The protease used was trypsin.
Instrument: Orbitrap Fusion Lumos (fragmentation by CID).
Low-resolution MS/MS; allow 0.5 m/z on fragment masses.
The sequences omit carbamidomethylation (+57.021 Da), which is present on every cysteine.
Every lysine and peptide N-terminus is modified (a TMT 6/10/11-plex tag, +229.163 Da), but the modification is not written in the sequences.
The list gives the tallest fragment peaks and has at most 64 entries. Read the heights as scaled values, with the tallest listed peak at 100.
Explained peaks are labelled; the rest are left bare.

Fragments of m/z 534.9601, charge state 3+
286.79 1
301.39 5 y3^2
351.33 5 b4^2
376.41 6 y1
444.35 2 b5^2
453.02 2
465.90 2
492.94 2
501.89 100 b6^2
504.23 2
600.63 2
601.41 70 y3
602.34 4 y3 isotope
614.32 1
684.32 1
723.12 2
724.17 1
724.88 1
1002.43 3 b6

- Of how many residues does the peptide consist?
  Residue count: 9.

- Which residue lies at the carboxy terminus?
  It is lysine (K).

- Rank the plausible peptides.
  RGEEWDPQK
Chance of being right: 0.99